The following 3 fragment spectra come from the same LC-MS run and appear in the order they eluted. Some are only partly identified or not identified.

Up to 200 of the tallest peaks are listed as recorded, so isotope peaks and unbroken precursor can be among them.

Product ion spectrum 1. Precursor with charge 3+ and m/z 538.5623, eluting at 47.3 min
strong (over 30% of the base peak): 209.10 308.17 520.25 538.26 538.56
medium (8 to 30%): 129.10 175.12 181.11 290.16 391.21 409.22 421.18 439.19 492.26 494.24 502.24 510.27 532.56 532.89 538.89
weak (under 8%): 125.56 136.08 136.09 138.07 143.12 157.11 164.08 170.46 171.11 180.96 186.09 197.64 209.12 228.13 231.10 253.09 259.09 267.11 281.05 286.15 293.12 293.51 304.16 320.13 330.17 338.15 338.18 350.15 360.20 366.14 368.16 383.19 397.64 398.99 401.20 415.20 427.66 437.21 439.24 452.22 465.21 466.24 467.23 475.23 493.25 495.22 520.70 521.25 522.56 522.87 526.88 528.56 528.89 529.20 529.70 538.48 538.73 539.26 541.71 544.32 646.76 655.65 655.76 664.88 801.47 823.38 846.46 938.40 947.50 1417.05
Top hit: not identified

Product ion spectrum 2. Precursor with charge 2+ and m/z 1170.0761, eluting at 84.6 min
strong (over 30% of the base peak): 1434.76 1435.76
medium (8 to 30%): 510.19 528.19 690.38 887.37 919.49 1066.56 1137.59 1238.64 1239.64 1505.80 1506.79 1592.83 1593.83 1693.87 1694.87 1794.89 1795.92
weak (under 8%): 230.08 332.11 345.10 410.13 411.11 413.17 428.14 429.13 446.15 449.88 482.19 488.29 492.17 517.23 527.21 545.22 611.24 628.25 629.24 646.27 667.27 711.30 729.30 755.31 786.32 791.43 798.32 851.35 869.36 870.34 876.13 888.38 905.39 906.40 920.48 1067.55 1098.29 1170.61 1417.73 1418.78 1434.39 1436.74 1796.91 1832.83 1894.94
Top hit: NN[Deamidated]DTVTTSAPVTAFGATTTNNIK
Probability correct: 75%
Other possibilities: N[Deamidated]NDTVTTSAPVTAFGATTTNNIK - 25%
Peak identities for the first candidate: y14+ at 1434.76; y14+ isotope at 1435.76; y16+ at 1592.83; y9+ at 919.49; y15+ at 1505.80; y12+ at 1238.64; y10+ at 1066.56; y17+ at 1693.87; y16+ isotope at 1593.83; y12+ isotope at 1239.64; y17+ isotope at 1694.87; b5-NH3+ at 528.19; b9-H2O+ at 887.37; y6+ at 690.38; y11+ at 1137.59; b6+ at 646.27; y14-NH3+ at 1417.73; y7+ at 791.43; b3+ at 345.10; b9-H2O+ isotope at 888.38; a5+ at 517.23; b9+ at 905.39; b4+ at 446.15; b4-NH3+ at 429.13; y4+ at 488.29; b6-H2O+ at 628.25; b4-H2O+ at 428.14; b5-H2O+ at 527.21; internal N[Deamidated]DT at 332.11; b5+ at 545.22; b7-H2O+ at 729.30; b6-NH3+ at 629.24; b2+ at 230.08

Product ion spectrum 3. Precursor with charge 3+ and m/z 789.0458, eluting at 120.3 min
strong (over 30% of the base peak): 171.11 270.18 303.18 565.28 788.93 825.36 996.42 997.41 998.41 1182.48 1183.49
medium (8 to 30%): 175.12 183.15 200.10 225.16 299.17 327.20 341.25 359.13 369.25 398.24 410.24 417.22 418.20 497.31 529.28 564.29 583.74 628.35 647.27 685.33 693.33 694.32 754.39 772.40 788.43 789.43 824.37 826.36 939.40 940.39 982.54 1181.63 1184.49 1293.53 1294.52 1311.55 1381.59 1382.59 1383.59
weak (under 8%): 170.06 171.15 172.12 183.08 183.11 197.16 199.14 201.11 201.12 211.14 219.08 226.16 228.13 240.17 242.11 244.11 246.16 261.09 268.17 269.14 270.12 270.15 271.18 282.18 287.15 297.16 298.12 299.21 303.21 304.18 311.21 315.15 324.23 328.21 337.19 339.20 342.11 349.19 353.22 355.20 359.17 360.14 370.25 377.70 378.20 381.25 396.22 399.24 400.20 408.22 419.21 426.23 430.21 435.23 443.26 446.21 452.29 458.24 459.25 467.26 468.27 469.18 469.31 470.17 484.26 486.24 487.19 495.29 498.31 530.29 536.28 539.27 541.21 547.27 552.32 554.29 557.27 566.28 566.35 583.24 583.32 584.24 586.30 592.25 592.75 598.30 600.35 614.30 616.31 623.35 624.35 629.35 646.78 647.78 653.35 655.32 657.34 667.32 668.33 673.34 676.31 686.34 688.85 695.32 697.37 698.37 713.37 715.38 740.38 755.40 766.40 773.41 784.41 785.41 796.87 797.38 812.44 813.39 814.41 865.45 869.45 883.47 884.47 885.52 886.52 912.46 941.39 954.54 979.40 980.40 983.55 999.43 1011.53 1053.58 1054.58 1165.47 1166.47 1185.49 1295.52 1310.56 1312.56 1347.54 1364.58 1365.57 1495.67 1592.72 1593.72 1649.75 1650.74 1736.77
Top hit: VAVVGAMSGPIAQWGDMEFN[Deamidated]GAR as its M+1 isotope
Probability correct: 90%
Formula: C103H158N28O32S2; Share of listed intensity explained: 61%
Peak identities: y9+ at 997.41; y10+ at 1183.49; y3+ at 303.18; b3+ at 270.18; b2+ at 171.11; y7+ at 825.36; y5+ at 565.28; y9+ isotope at 998.41; y8+ at 940.39; y10+ isotope at 1184.49; y6+ at 694.32; internal AVVG at 327.20; y4+ at 418.20; y12+ at 1382.59; internal PI-CO at 183.15; b6+ at 497.31; y11+ at 1311.55; y1+ at 175.12; b9+ at 772.40; internal AQ at 200.10; y11-NH3+ at 1294.52; y10-NH3++ at 583.74; b7+ at 628.35; a4+ at 341.25; b4+ at 369.25; y7+ isotope at 826.36; b13+ at 1181.63; y11-H2O++ at 647.27; b11+ at 982.54; y11-H2O+ at 1293.53; internal WGD at 359.13; b9-H2O+ at 754.39; internal PIAQ at 410.24; y12+ isotope at 1383.59; internal VGA at 228.13; internal VV-CO at 171.15; b11+ isotope at 983.55; y10-H2O++ at 583.24; y8+ isotope at 941.39; b3+ isotope at 271.18; y11+ isotope at 1312.56; b8+ at 715.38; b12+ at 1053.58; y6+ isotope at 695.32; b9+ isotope at 773.41; internal PIA at 282.18; y10++ at 592.25; y14++ at 796.87; y10+ 2nd isotope at 1185.49; y11-H2O++ isotope at 647.78; y4-H2O+ at 400.20; y14+ at 1592.72; internal SGPI at 355.20; y9-H2O+ at 979.40; internal GPIA at 339.20; internal GPI at 268.17; b8-H2O+ at 697.37; y5+ isotope at 566.28; y3+ isotope at 304.18; y11-NH3+ isotope at 1295.52; internal PI at 211.14; y10-NH3++ isotope at 584.24; internal ME at 261.09; y2+ at 246.16; b6+ isotope at 498.31; a6+ at 469.31; y14++ isotope at 797.38; b9-H2O+ isotope at 755.40; b12+ isotope at 1054.58; internal VV at 199.14; b2+ isotope at 172.12; internal SGP at 242.11; y4+ isotope at 419.21; y10-H2O+ at 1165.47; b10+ at 869.45; y6-H2O+ at 676.31; y15+ at 1649.75; internal QW-CO at 287.15; y10-H2O+ isotope at 1166.47; a7+ at 600.35; internal QW at 315.15; internal AVVG isotope at 328.21; internal MS at 219.08; y10++ isotope at 592.75; internal WGD isotope at 360.14; y14+ isotope at 1593.72; y15+ isotope at 1650.74; y12-H2O+ at 1364.58; internal AQ isotope at 201.11; y16+ at 1736.77; y12-H2O+ isotope at 1365.57; internal VGAM at 359.17; y13+ at 1495.67; internal WG at 244.11; b8-H2O+ isotope at 698.37; y9-H2O+ isotope at 980.40

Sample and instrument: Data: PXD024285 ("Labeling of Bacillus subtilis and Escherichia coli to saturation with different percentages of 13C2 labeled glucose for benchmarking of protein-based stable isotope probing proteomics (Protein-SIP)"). Species in the dataset: Escherichia coli and Bacillus subtilis subsp. subtilis 6051-HGW. The sample: strain: K12; material: cells; medium: M9 minimal medium with glucose; treatment: glucose-2-13C labeling; dose: 0% 13C2 glucose (natural abundance). Proteins were cut into peptides with trypsin. Run on Q Exactive Plus, fragmented with HCD.